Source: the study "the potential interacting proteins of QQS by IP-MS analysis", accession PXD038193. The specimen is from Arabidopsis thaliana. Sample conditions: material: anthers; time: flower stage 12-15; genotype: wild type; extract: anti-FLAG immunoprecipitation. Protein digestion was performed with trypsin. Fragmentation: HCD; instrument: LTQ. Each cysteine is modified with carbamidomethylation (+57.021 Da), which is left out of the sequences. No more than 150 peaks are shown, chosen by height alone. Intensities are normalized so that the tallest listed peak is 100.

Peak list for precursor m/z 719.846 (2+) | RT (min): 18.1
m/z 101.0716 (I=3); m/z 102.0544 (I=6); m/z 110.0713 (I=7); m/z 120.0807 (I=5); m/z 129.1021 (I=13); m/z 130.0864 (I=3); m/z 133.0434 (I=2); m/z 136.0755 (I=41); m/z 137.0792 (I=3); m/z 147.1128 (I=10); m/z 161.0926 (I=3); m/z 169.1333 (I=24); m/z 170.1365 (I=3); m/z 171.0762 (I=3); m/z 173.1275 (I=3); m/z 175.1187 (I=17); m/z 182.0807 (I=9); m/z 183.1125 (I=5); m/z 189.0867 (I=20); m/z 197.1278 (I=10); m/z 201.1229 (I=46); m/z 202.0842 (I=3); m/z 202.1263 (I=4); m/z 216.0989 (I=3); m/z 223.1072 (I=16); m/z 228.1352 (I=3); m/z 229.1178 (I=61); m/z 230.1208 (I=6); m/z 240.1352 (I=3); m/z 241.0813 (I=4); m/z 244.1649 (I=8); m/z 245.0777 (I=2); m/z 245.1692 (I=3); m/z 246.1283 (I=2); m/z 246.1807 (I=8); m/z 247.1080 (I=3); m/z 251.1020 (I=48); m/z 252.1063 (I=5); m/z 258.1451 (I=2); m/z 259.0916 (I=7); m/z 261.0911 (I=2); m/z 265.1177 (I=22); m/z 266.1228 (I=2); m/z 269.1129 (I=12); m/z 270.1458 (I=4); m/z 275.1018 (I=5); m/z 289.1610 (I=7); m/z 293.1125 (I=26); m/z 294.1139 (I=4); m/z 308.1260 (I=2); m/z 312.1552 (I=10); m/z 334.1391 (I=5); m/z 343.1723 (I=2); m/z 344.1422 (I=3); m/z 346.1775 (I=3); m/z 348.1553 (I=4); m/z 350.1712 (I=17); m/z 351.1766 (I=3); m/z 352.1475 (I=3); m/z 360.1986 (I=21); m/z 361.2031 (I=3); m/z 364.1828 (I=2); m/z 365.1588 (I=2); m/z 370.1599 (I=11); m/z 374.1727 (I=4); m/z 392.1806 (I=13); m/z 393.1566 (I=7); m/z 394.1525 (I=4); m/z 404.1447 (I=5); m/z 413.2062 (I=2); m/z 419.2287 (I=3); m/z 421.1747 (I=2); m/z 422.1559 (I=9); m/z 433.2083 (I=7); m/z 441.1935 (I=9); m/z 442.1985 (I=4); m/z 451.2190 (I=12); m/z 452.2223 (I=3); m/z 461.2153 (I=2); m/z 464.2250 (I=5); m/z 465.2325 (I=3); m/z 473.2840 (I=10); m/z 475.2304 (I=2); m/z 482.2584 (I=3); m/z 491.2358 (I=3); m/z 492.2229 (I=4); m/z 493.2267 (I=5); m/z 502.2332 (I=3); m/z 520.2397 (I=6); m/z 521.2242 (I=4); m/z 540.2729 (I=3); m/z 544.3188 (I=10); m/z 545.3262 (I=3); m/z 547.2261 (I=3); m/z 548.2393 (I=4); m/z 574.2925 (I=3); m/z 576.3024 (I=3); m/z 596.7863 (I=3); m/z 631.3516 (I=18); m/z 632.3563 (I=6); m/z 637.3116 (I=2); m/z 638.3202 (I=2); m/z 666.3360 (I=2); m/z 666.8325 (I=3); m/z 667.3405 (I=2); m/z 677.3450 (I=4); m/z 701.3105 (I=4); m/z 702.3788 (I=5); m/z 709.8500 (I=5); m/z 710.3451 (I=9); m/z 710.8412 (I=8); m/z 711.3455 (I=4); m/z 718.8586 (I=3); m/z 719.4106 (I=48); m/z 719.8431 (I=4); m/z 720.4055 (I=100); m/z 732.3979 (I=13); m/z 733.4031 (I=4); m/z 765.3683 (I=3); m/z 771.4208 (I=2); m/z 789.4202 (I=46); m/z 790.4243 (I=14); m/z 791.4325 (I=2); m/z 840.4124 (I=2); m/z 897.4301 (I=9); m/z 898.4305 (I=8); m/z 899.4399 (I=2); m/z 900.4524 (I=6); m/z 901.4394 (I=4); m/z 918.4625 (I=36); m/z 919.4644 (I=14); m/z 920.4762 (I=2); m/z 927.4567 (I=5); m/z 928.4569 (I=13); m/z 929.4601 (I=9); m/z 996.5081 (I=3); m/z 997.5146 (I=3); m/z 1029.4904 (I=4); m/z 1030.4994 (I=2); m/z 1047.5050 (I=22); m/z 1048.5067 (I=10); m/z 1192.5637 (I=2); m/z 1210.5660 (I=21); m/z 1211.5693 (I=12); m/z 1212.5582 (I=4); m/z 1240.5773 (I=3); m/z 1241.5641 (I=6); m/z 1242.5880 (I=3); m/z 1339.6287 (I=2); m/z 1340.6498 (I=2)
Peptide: VEYEEGTSAIANR
Assignment confidence: confident
Mods: none; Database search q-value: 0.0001; Observed mass: 1437.677 Da
Marked peaks: 102.0544 imm. E | 136.0755 imm. Y | 137.0792 imm. Y M+1 | 161.0926 internal TS-CO | 171.0762 internal TS-H2O | 175.1187 y1+ | 189.0867 internal TS | 201.1229 a2+ | 202.1263 a2+ M+1 | 229.1178 b2+ | 230.1208 b2+ M+1 | 241.0813 internal EE-H2O | 259.0916 internal EE | 265.1177 internal EY-CO | 266.1228 internal EY-CO M+1 | 275.1018 internal EY-H2O | 289.1610 y2+ | 293.1125 internal EY | 294.1139 internal EY M+1 | 343.1723 y3-NH3+ | 360.1986 y3+ | 361.2031 y3+ M+1 | 364.1828 a3+ | 374.1727 b3-H2O+ | 392.1806 b3+ | 404.1447 internal EYE-H2O | 422.1559 internal EYE | 451.2190 y9-NH3++ | 473.2840 y4+ | 493.2267 a4+ | 521.2242 b4+ | 544.3188 y5+ | 545.3262 y5+ M+1 | 596.7863 y11-H2O++ | 631.3516 y6+ | 632.3563 y6+ M+1 | 719.8431 prec++ | 732.3979 y7+ | 733.4031 y7+ M+1 | 789.4202 y8+ | 790.4243 y8+ M+1 | 791.4325 y8+ M+2 | 900.4524 y9-H2O+ | 901.4394 y9-NH3+ | 918.4625 y9+ | 919.4644 y9+ M+1 | 1029.4904 y10-H2O+ | 1030.4994 y10-H2O+ M+1 | 1047.5050 y10+ | 1048.5067 y10+ M+1 | 1192.5637 y11-H2O+ | 1210.5660 y11+ | 1211.5693 y11+ M+1